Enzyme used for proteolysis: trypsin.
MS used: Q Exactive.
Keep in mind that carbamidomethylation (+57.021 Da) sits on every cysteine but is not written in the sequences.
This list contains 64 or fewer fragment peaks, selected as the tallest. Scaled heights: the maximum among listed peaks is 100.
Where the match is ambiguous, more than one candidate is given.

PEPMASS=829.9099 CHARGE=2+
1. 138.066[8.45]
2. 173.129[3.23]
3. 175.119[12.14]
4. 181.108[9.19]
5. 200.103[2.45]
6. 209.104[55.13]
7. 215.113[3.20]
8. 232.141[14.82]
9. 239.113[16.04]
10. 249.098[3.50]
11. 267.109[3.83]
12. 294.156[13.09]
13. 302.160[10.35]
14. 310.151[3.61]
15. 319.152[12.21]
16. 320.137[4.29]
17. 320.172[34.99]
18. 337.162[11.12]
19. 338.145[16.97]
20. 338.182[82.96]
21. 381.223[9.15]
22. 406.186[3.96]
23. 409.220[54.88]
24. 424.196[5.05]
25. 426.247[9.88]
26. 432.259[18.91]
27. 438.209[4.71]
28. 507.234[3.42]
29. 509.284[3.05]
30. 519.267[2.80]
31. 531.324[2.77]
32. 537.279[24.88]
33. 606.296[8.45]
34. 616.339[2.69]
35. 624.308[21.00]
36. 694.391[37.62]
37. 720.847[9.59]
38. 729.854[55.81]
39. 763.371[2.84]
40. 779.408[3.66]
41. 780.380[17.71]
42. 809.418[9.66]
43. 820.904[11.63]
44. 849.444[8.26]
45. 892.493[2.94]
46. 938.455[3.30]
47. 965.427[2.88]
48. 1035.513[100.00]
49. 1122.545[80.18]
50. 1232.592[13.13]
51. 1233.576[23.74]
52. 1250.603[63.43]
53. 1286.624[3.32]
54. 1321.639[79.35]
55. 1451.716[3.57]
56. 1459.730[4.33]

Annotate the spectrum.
{"1035.51": "y9", "338.18": "b3", "1122.55": "y10", "1321.64": "y12", "1250.60": "y11", "729.85": "y13^2", "209.10": "int. HA", "409.22": "b4", "694.39": "y6", "320.17": "b3-H2O", "537.28": "b5", "1233.58": "y11-NH3", "624.31": "b6", "432.26": "y4", "780.38": "y14^2", "239.11": "int. TH", "232.14": "y2", "1232.59": "y11-H2O", "175.12": "y1", "820.90": "precursor-H2O^2", "337.16": "int. HAQ", "809.42": "y7", "720.85": "y13-H2O^2", "181.11": "int. HA-CO", "381.22": "a4", "606.30": "b6-H2O", "424.20": "int. HAQS", "438.21": "int. THAQ", "310.15": "int. THA", "938.46": "y8", "173.13": "a2", "215.11": "y2-NH3", "509.28": "a5", "965.43": "b9", "519.27": "b5-H2O", "531.32": "y5", "200.10": "int. AQ"}

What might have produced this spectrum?
- VTHAQSPEDYVSLGR: 99%